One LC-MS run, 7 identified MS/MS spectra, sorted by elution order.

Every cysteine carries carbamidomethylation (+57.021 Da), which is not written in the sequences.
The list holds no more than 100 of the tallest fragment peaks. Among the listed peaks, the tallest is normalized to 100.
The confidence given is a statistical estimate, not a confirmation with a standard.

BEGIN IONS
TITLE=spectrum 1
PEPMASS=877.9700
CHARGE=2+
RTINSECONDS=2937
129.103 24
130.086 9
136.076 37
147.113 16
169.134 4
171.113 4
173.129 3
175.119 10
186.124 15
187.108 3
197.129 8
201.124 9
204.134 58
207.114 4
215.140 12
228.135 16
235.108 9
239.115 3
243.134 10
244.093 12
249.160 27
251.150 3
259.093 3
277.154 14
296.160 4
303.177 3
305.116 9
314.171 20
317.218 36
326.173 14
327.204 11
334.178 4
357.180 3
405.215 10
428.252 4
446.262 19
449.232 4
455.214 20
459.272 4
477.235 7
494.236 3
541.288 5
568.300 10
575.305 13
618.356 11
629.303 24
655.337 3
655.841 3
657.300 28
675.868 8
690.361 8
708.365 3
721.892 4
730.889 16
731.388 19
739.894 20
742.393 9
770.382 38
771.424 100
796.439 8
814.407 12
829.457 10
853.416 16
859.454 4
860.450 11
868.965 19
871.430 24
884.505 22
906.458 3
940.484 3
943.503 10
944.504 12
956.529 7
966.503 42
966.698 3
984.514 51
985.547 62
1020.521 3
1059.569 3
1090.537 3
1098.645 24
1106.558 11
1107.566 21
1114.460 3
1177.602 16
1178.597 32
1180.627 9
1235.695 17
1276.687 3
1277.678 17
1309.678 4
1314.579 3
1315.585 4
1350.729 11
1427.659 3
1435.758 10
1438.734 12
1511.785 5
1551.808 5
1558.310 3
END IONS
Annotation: y7 at 771.424; y9 at 985.547; y2 at 204.134; b8 at 984.514; b8-H2O at 966.503; b6 at 770.382; imm(Y) at 136.076; y3 at 317.218; b5 at 657.300; a2 at 249.160; y10 at 1098.645; y1-H2O at 129.103; a5 at 629.303; b7 at 871.430; y8 at 884.505; y13²⁺ at 739.894; int(PVEE) at 455.214; y4 at 446.262; precursor-H2O²⁺ at 868.965; y13-NH3²⁺ at 731.388; y11 at 1235.695; y1 at 147.113; b7-H2O at 853.416; y13-H2O²⁺ at 730.889; y2-H2O at 186.124; b2 at 277.154; int(PVE) at 326.173; y5 at 575.305; int(LT) at 215.140; int(QD) at 244.093; b12 at 1438.734; y11²⁺ at 618.356; y12 at 1350.729; int(EL) at 243.134; int(PVEEL) at 568.300; b3 at 405.215; y1-NH3 at 130.086; a6 at 742.393; b10 at 1180.627; y14²⁺ at 796.439; int(PV) at 197.129; y12²⁺ at 675.868; b13 at 1551.808; b9²⁺ at 541.288; b11 at 1309.678; y4-H2O at 428.252; int(LG) at 171.113; int(PV-CO) at 169.134; int(IQDH) at 494.236; int(EE) at 259.093; y2-NH3 at 187.108; int(IQD) at 357.180; b11²⁺+i at 655.841; int(HL) at 251.150; b11²⁺ at 655.337
ID: YIQDHLTIPVEELGK
Match confidence: 99%
Explained intensity: 74%; Bonds covered: 14 of 14; Source protein: T-complex protein 1 subunit alpha (PSYICH_LOCUS13950, A0A9P0D6S4); Species: Psylliodes chrysocephalus; Precursor neutral mass: 1753.925 Da

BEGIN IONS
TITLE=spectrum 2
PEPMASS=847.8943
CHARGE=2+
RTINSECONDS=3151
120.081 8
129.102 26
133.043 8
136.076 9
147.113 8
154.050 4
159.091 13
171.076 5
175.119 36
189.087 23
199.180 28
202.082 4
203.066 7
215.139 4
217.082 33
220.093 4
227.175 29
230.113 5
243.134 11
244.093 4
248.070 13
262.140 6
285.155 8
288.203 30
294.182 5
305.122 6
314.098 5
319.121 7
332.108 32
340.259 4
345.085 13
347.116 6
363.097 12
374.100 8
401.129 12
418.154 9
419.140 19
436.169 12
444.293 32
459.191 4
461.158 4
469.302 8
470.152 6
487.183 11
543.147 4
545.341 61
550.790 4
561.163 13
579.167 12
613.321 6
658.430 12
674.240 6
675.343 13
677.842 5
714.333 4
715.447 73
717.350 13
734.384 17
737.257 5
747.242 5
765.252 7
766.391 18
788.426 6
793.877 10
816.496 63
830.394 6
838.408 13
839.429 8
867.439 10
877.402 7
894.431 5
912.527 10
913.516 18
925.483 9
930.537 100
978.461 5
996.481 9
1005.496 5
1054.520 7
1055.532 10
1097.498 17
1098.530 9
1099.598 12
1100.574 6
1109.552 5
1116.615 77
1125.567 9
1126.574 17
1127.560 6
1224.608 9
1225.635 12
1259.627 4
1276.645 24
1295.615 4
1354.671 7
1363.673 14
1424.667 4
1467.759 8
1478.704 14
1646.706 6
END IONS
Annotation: y9 at 930.537; y10 at 1116.615; y7 at 715.447; y8 at 816.496; y5 at 545.341; y1 at 175.119; b2 at 217.082; y4 at 444.293; b3 at 332.108; y2 at 288.203; y11 at 1276.645; a2 at 189.087; b4 at 419.140; y9-NH3 at 913.516; y12 at 1363.673; y13 at 1478.704; b5-H2O at 561.163; int(DSC-H2O) at 345.085; int(SC) at 248.070; imm(W) at 159.091; y6 at 658.430; y10-NH3 at 1099.598; b4-H2O at 401.129; int(DSC) at 363.097; b5 at 579.167; y9-H2O at 912.527; imm(C(cam)) at 133.043; int(DS) at 203.066; b6 at 765.252; int(CW-CO) at 319.121; int(CW) at 347.116; a6 at 737.257; b6-H2O at 747.242; b3-H2O at 314.098; int(IT) at 215.139; int(CWN) at 461.158; y11-NH3 at 1259.627
ID: SEDSCWNTGITGVLR
Match confidence: 99%
Explained intensity: 60%; Bonds covered: 12 of 14; Source protein: DUF19 domain-containing protein (PSYICH_LOCUS6243, A0A9P0GD46); Species: Psylliodes chrysocephalus; Precursor neutral mass: 1693.774 Da

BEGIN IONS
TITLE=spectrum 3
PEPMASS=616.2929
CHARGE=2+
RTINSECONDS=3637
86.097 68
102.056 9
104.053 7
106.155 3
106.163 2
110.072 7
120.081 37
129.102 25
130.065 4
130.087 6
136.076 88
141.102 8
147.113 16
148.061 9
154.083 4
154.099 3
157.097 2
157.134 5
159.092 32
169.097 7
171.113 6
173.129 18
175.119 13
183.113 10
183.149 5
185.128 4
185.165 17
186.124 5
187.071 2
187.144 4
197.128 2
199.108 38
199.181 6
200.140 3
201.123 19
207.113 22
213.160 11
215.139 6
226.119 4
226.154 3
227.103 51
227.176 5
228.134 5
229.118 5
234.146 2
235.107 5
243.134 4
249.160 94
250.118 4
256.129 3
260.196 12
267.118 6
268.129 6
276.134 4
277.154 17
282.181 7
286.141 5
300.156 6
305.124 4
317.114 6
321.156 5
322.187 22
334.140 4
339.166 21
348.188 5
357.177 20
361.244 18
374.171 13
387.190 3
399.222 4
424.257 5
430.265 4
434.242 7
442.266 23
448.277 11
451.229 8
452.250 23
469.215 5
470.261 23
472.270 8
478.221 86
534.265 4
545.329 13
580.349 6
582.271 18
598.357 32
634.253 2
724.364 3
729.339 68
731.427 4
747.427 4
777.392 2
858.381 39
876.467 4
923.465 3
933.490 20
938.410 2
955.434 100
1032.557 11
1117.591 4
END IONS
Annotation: y7 at 955.434; a2 at 249.160; imm(Y) at 136.076; y7²⁺ at 478.221; imm(L/I) at 86.097; y5 at 729.339; int(PE) at 227.103; y6 at 858.381; int(PE-CO) at 199.108; imm(F) at 120.081; y2 at 322.187; y4 at 582.271; b2 at 277.154; int(PEF) at 374.171; y1 at 175.119; imm(E) at 102.056; y3 at 451.229; imm(M) at 104.053; y7-H2O²⁺ at 469.215; int(PEFME) at 634.253; y7-NH3 at 938.410
ID: YLPEFMEFR
Match confidence: 99%
Explained intensity: 54%; Bonds covered: 7 of 8; Source protein: Uroporphyrinogen decarboxylase (PSYICH_LOCUS4546, A0A9P0CQX9); Species: Psylliodes chrysocephalus; Precursor neutral mass: 1230.571 Da

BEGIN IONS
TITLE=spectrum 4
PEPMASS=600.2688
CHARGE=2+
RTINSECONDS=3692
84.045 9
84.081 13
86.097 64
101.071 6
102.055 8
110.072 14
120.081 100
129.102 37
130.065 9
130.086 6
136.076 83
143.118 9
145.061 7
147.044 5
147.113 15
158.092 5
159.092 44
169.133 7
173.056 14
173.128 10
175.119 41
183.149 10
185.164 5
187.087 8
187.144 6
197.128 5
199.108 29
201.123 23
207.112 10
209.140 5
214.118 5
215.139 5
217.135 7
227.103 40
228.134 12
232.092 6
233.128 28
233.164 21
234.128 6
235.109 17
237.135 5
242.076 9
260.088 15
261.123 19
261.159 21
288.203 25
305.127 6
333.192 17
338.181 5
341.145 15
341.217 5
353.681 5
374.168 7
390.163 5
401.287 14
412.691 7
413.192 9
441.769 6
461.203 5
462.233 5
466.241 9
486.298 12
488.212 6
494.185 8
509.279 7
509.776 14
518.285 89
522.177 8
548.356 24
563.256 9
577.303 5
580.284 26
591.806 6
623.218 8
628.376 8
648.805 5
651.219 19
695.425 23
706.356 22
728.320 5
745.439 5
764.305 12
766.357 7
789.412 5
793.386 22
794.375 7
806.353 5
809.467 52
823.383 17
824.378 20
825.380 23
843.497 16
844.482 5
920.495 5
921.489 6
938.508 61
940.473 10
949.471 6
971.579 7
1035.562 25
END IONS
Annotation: imm(F) at 120.081; imm(W) at 159.092; y1-H2O at 129.102; y6 at 793.386; y5 at 706.356; y2 at 333.192; y1 at 147.113; b3 at 260.088; b2 at 173.056; imm(K-NH3) at 84.081; b3-H2O at 242.076; imm(E-H2O) at 84.045; b5 at 494.185; imm(E) at 102.055; a2 at 145.061; a3 at 232.092; y1-NH3 at 130.086; y3 at 462.233; y5²⁺ at 353.681
ID: DGSFSPFEWK
Match confidence: 90%
Explained intensity: 23%; Bonds covered: 7 of 9; Source protein: TEP1-F (PSYICH_LOCUS8559, A0A9P0GGF0); Species: Psylliodes chrysocephalus; Precursor neutral mass: 1198.523 Da

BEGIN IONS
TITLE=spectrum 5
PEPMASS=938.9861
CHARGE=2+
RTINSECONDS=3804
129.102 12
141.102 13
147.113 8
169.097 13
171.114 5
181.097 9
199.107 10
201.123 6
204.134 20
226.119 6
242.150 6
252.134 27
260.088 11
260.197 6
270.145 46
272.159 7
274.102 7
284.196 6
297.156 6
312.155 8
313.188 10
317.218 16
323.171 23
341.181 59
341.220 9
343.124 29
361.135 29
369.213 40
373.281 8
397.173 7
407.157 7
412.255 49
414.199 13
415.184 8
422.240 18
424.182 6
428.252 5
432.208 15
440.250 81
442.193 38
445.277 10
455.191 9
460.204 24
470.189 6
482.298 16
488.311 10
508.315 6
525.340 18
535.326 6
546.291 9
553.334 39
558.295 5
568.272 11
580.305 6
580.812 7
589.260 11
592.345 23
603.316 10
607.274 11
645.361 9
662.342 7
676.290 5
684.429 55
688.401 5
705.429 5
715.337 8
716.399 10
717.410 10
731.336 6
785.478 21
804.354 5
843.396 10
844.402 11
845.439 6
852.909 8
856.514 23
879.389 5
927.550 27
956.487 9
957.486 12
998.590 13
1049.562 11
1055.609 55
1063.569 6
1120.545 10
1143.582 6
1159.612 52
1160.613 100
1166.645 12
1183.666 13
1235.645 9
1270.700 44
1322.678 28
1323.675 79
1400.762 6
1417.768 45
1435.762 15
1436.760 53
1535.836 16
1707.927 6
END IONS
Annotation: int(AATP) at 341.181; y6 at 684.429; y11 at 1055.609; int(ATP) at 270.145; y14 at 1417.768; y13 at 1270.700; int(ATPV) at 369.213; b5-H2O at 442.193; b4 at 361.135; b4-H2O at 343.124; int(ATP-H2O) at 252.134; y9 at 927.550; b5 at 460.204; y8 at 856.514; y7 at 785.478; a5 at 432.208; y10 at 998.590; y12 at 1183.666; y12-NH3 at 1166.645; y1-H2O at 129.102; b6-H2O at 589.260; b3 at 260.088; b6 at 607.274; y4 at 488.311; y1 at 147.113; int(PVD) at 312.155; y3 at 373.281; int(GDT) at 274.102; y2 at 260.197; b9 at 879.389; b7-H2O at 676.290; b8-H2O at 804.354
ID: SGDTVFSQGAAATPVDLLK
Match confidence: 99%
Explained intensity: 40%; Bonds covered: 15 of 18; Source protein: Acetyl-CoA hydrolase (PSYICH_LOCUS1176, A0A9P0CIF1); Species: Psylliodes chrysocephalus; Precursor neutral mass: 1875.958 Da
Further peaks fit a co-eluting peptide: SSPDEQWGFSLVGGADVK (2+, m/z 939.95): y6 at 546.291; y7 at 645.361; y11 at 1049.562; y12 at 1235.645

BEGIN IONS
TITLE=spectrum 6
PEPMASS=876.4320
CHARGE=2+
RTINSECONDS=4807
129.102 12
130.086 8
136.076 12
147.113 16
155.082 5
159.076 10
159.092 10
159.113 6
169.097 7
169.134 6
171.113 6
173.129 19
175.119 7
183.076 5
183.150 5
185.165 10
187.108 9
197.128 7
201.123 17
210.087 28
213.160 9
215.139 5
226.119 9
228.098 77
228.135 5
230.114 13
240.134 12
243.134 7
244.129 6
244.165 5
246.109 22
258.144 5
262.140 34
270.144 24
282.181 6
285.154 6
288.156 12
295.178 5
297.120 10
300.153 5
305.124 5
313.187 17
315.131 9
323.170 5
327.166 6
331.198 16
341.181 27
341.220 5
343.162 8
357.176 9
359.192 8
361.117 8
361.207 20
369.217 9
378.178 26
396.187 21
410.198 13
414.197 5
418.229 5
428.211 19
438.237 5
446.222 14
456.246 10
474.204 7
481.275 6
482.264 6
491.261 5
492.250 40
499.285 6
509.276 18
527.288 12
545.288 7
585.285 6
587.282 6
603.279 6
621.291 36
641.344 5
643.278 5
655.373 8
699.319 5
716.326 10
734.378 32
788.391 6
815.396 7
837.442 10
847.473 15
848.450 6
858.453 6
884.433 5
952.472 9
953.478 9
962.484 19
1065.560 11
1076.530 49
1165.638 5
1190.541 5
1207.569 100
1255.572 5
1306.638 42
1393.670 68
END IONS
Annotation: y10 at 1207.569; b3-H2O at 228.098; y12 at 1393.670; y9 at 1076.530; y11 at 1306.638; y4 at 492.250; y5 at 621.291; y2 at 262.140; y6 at 734.378; b4-H2O at 341.181; int(SSL-H2O) at 270.144; b3 at 246.109; y3 at 361.207; int(SL-CO) at 173.129; b5-H2O at 428.211; y8 at 962.484; int(SL) at 201.123; y1 at 147.113; a4 at 331.198; b5 at 446.222; b6-H2O at 527.288; y1-H2O at 129.102; int(SSL) at 288.156; int(NDII) at 456.246; b2 at 159.076; int(SV) at 187.108; b4 at 359.192; y1-NH3 at 130.086; int(NDI) at 343.162; int(MND) at 361.117; int(SV-H2O) at 169.097; int(IE) at 243.134; b6 at 545.288; int(MNDI) at 474.204; y5-H2O at 603.279; y14-H2O²⁺ at 788.391; int(SV-CO) at 159.113; y2-H2O at 244.129; a5 at 418.229; int(IE-CO) at 215.139; y10-NH3 at 1190.541
ID: ASSLSVMNDIIEMVDK
Match confidence: 99%
Explained intensity: 63%; Bonds covered: 13 of 15; Source protein: Uncharacterized protein (PSYICH_LOCUS2424, A0A9P0CIP7); Species: Psylliodes chrysocephalus; Precursor neutral mass: 1750.849 Da

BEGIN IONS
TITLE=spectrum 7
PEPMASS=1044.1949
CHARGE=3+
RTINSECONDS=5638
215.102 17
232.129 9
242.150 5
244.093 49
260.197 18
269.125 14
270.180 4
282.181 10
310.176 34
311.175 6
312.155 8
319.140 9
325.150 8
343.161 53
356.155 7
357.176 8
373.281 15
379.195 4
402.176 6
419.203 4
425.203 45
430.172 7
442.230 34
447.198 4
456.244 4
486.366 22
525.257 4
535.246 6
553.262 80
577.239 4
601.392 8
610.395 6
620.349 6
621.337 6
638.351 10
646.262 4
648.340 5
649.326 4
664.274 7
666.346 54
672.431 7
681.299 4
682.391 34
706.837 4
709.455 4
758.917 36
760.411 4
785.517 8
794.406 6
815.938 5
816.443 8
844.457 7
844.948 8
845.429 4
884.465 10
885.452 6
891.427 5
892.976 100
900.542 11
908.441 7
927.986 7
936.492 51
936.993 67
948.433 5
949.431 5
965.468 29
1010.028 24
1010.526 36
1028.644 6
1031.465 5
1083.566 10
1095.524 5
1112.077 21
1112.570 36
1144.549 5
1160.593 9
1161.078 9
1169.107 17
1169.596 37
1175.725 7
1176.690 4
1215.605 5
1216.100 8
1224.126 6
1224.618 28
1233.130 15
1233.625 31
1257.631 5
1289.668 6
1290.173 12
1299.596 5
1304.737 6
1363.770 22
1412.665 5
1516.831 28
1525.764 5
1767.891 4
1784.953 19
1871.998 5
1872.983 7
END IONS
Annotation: y16²⁺ at 892.976; b5 at 553.262; y17²⁺+i at 936.993; b6 at 666.346; int(VDQ) at 343.161; y17²⁺ at 936.492; int(DQ) at 244.093; b4 at 425.203; y13²⁺ at 758.917; y18²⁺+i at 1010.526; y20²⁺+i at 1112.570; b3 at 310.176; int(VVDQ) at 442.230; y22²⁺+i at 1233.625; b9 at 965.468; y13 at 1516.831; y22-NH3²⁺ at 1224.618; y18²⁺ at 1010.028; y4 at 486.366; y20²⁺ at 1112.077; y16 at 1784.953; y2 at 260.197; y21²⁺ at 1169.107; int(VD) at 215.102; y3 at 373.281; y22²⁺ at 1233.130; int(PGN) at 269.125; y23²⁺+i at 1290.173; y8 at 900.542; a3 at 282.181; a6 at 638.351; y16-NH3²⁺ at 884.465; y19²⁺ at 1083.566; y21-NH3²⁺ at 1160.593; int(NGF) at 319.140; y7 at 785.517; int(DQI) at 357.176; y14²⁺+i at 816.443; y5 at 601.392; y17-NH3²⁺ at 927.986; y6 at 672.431; y15²⁺ at 844.457; int(SPGN) at 356.155; b8 at 908.441; y22-H2O²⁺ at 1224.126; y23²⁺ at 1289.668; y9 at 1028.644; b5-H2O at 535.246; y11 at 1304.737; b7 at 794.406; b6-H2O at 648.340; int(QI) at 242.150; b8-NH3 at 891.427; y14²⁺ at 815.938; b10-NH3 at 1095.524; b9-NH3+i at 949.431; b9-NH3 at 948.433; y17 at 1871.998; b6-NH3 at 649.326; int(VDQI) at 456.244; int(QNGF) at 447.198
ID: (pyro)-QVVDQIQNGFFSPGNPDEFKDLADILLK
Match confidence: 99%
Explained intensity: 80%; Bonds covered: 22 of 27; Source protein: Alpha-1,4 glucan phosphorylase (PSYICH_LOCUS817, A0A9P0CIF6); Species: Psylliodes chrysocephalus; Precursor neutral mass: 3129.563 Da

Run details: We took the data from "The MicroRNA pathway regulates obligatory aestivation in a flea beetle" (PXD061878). Species sampled: Psylliodes chrysocephalus. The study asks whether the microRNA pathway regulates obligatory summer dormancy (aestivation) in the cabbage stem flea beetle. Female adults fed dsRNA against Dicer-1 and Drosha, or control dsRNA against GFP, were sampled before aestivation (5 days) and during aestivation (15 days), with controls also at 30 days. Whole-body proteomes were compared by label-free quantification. Recorded for this sample: material: whole body, adult females (pool of 4). The peptides result from digestion with trypsin. The spectra come from Q Exactive, and fragmentation was by HCD.